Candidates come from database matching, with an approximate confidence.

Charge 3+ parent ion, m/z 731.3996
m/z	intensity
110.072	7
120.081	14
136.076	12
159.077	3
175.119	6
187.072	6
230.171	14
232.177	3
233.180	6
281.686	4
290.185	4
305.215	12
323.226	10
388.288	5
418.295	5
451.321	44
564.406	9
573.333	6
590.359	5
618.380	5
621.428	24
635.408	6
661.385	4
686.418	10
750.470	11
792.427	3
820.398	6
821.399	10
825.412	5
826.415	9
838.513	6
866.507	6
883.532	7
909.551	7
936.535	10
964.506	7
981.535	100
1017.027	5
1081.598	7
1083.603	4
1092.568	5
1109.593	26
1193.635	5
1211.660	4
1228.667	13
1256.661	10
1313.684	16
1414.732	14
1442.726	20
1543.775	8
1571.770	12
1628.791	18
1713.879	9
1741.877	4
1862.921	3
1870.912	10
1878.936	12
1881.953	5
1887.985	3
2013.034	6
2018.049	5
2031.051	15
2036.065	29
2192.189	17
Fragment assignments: [(120.08, "immonium F"), (136.08, "immonium Y"), (159.08, "internal-GE-CO"), (187.07, "internal-GE"), (305.22, "whole tag"), (451.32, "y1"), (564.41, "y2"), (573.33, "b2-NH3"), (590.36, "b2"), (621.43, "y3"), (686.42, "b3-NH3"), (750.47, "y4"), (838.51, "a4"), (866.51, "b4"), (936.54, "y6"), (964.51, "b5-NH3"), (981.54, "b5"), (1081.60, "a6"), (1083.60, "y7"), (1092.57, "b6-NH3"), (1109.59, "b6"), (1211.66, "y8"), (1228.67, "a7"), (1256.66, "b7"), (1313.68, "b8"), (1414.73, "a9"), (1442.73, "b9"), (1543.78, "a10"), (1571.77, "b10"), (1628.79, "b11"), (1713.88, "y12-H2O"), (1741.88, "b12"), (2192.19, "prec")]
Proposed peptide: [TMTpro]-REIYDQFGEEGLK[TMTpro]
Conf.: confident, 99%
Could also be: none in contention
PTMs: a TMTpro tag on the N-terminus and a TMTpro tag on K13 | Molecular formula: C86[13C]14H156N20[15N]4O30 | Calculated mass: 2191.1770 Da | Precursor mass error: -0.0 ppm | Explained intensity: 68% | From protein: DnaJ homolog subfamily B member 4 (DNAJB4, Q9UDY4) | Residues whose order the peaks leave open: R1-E2, I3-Y4

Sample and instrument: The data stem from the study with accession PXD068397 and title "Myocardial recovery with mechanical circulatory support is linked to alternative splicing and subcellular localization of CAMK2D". The sample was taken from Homo sapiens. Proteolysis: trypsin. Instrument of acquisition: Q Exactive HF-X. Fragments with a clear isotope pattern were recalculated as singly charged ions.